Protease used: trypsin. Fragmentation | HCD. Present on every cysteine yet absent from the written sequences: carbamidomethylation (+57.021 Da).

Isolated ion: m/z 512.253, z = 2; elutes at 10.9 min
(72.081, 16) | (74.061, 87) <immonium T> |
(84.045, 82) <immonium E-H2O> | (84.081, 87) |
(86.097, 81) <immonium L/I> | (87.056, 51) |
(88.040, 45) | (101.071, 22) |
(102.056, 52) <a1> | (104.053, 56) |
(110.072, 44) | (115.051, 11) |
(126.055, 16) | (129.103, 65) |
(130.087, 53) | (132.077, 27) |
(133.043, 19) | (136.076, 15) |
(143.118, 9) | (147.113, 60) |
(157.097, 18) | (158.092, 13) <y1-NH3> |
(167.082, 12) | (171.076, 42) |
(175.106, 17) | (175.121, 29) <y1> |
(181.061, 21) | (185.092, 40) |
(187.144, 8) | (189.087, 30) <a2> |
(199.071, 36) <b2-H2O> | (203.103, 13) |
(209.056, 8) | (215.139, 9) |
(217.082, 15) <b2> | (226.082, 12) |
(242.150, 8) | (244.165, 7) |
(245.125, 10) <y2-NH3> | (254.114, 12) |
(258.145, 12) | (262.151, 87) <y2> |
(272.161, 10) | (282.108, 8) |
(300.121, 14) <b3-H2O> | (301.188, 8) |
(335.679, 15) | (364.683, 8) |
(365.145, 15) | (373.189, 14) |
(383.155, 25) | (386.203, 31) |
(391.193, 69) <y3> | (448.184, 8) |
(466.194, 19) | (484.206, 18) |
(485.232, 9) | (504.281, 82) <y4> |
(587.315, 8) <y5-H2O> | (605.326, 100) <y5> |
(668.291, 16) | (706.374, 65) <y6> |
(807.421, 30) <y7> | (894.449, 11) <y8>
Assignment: ESTTTLESR, 0.99
Mods: none
Theoretical neutral mass: 1022.4880 Da
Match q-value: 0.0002
Measured neutral mass: 1022.491 Da
Order not fixed by the main ion series: none